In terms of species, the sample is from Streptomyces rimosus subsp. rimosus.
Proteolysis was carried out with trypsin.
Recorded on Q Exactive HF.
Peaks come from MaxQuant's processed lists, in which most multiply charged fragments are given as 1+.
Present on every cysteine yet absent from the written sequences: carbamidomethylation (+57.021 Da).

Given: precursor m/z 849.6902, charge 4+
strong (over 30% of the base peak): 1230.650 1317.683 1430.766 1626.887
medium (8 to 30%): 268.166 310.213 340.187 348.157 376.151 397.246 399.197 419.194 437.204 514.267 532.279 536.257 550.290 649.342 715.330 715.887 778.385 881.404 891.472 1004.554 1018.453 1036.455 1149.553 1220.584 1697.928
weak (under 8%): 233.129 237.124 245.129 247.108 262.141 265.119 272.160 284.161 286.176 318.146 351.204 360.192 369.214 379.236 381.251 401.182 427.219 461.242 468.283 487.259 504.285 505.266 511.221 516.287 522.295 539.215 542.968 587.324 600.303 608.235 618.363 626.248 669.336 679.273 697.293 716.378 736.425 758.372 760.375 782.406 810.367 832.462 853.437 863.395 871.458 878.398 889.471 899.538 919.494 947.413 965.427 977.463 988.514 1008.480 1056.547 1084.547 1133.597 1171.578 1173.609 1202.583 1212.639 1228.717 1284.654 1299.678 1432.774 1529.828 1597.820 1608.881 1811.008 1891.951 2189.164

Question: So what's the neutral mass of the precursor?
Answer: The expression (m/z − 1.00728) × 4 evaluates to 3394.732 Da.

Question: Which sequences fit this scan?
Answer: ATYTLPELPYDYSALAPVISPEIIELHHDK (very high)

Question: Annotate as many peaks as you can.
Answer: 237.124 is internal-TY-CO, 247.108 is internal-TY-H2O, 262.141 is y2+, 265.119 is internal-TY, 268.166 is internal-APV, 272.160 is internal-SAL, 310.213 is internal-PVI, 318.146 is b3-H2O+, 340.187 is internal-LPE, 376.151 is internal-PYD, 381.251 is internal-LAPV, 397.246 is internal-PVIS, 399.197 is y3+, 419.194 is b4-H2O+, 427.219 is internal-ISPE, 437.204 is b4+, 522.295 is a5+, 532.279 is b5-H2O+, 536.257 is y4+, 539.215 is internal-PYDY, 542.968 is y14+++, 550.290 is b5+, 600.303 is internal-PELPY, 626.248 is internal-PYDYS, 649.342 is y5+, 715.330 is internal-PELPYD, 715.887 is y12++, 758.372 is b7-H2O+, 760.375 is y6-H2O+, 778.385 is y6+, 871.458 is b8-H2O+, 889.471 is b8+, 891.472 is y7+, 1004.554 is y8+, 1133.597 is y9+, 1212.639 is y10-H2O+, 1230.650 is y10+, 1299.678 is y11-H2O+, 1317.683 is y11+, 1430.766 is y12+, 1529.828 is y13+, 1608.881 is y14-H2O+, 1626.887 is y14+, 1697.928 is y15+, 1811.008 is y16+

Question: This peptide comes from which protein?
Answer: Superoxide dismutase (sodF1, A0ABY3Z643), residues 2 to 31.